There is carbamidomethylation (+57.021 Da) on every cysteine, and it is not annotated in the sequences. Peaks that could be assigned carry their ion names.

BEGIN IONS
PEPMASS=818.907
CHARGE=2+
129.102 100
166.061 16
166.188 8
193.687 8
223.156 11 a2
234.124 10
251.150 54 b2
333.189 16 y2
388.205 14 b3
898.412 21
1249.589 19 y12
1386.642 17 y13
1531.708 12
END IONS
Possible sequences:
1) IHHGSGLLEGDSTKW (0.60)
2) something else (0.40)
Neutral mass: 1635.799 Da

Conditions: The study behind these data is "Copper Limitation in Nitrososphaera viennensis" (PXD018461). Derived from Nitrososphaera viennensis EN76. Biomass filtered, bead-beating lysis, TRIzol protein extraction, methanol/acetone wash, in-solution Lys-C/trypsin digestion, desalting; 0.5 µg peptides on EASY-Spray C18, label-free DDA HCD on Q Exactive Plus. Sample details: strain: EN76; material: cells; treatment: copper limitation (TETA chelator); time: 13 days; extract: TRIzol protein extract. Proteolytic enzyme: trypsin. Instrument: Q Exactive Plus. Where isotope peaks gave a fragment's charge, it was converted to its singly charged m/z.